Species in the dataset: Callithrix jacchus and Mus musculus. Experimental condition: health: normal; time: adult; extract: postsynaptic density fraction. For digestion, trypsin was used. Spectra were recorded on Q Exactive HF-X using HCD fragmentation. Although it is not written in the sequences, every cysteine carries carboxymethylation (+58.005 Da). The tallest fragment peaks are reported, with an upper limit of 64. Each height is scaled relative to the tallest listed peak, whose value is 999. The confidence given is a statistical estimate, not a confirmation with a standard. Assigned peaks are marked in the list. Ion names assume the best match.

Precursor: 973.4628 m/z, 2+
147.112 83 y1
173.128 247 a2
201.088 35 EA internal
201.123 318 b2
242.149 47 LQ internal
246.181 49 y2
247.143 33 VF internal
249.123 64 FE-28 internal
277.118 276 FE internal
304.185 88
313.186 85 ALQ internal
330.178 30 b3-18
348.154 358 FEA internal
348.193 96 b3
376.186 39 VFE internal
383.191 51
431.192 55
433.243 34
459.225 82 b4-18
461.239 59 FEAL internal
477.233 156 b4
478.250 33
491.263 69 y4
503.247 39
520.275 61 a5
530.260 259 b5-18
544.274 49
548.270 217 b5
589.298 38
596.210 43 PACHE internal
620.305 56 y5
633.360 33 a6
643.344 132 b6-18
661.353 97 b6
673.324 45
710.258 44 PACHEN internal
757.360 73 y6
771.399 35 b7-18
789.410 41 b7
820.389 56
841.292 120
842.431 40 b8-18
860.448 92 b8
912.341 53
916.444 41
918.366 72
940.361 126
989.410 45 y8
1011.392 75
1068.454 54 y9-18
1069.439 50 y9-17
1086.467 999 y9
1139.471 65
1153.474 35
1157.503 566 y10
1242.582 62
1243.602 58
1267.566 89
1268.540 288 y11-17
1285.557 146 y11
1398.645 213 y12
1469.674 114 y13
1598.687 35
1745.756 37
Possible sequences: {"TVFEALQAPACHENMVK": "very strong"}
Modified residues: only the fixed ones; Formula: C84H132N22O27S2; Stretches of unproven order: T1-V2, A10-C11, N14-M15